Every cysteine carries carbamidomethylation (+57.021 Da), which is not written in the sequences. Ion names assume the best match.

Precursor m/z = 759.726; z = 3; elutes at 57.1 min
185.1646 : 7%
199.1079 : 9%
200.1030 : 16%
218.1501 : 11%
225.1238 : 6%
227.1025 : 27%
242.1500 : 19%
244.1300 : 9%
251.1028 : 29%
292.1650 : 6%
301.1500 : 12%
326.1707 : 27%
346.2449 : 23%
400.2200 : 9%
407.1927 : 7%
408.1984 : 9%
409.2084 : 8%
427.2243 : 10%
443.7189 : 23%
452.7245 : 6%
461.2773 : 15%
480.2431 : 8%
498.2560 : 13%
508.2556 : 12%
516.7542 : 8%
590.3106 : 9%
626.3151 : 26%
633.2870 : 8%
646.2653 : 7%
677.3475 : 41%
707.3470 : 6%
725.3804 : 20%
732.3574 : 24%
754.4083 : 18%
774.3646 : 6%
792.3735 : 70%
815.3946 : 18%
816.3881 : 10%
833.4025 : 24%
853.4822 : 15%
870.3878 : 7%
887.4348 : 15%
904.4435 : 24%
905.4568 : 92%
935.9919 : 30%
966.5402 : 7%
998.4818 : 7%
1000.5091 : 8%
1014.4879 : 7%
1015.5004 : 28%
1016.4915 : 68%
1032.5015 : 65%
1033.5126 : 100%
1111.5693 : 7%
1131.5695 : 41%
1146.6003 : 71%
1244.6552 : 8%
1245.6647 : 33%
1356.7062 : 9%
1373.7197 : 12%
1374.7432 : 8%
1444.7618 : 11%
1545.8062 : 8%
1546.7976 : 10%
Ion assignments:
199.1079 → internal PE-28
200.1030 → internal AQ
218.1501 → y2
227.1025 → internal PE
242.1500 → internal IQ
244.1300 → internal DK
251.1028 → a2
292.1650 → internal YK
301.1500 → internal TAQ
326.1707 → internal PEV
346.2449 → y3
400.2200 → internal VTAQ
407.1927 → b3
408.1984 → b7-18(2+)
443.7189 → b8-18(2+)
452.7245 → b8(2+)
498.2560 → internal PEVTA
508.2556 → y9-18(2+)
516.7542 → b9(2+)
590.3106 → y5
626.3151 → internal PEVTAQ
633.2870 → b5
677.3475 → y6
732.3574 → b6
774.3646 → y7-18
792.3735 → y7
815.3946 → b7-18
833.4025 → b7
904.4435 → b8
905.4568 → y8
935.9919 → y17(2+)
1014.4879 → b9-18
1015.5004 → y9-18
1016.4915 → y9-17
1032.5015 → b9
1033.5126 → y9
1131.5695 → b10
1146.6003 → y10
1244.6552 → b11
1245.6647 → y11
1356.7062 → y12-17
1373.7197 → y12
1444.7618 → y13
1545.8062 → y14
1546.7976 → y14+i
Candidate peptides:
1. DYKPEVTAQVIQLDSEDKAK (very strong, 99%)
Molecular formula: C99H161N25O36
Share of listed intensity explained: 86%
Backbone bonds with an ion: 14 of 19
Species: Streptococcus mutans

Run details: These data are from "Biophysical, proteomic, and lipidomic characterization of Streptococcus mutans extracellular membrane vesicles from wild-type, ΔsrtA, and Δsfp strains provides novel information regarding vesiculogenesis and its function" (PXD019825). The sample was taken from Streptococcus mutans serotype C. Experimental condition: material: cytoplasmic membrane; medium: Terleckyj defined medium; genotype: srtA deletion. The protease here was trypsin. Data acquired on Q Exactive HF.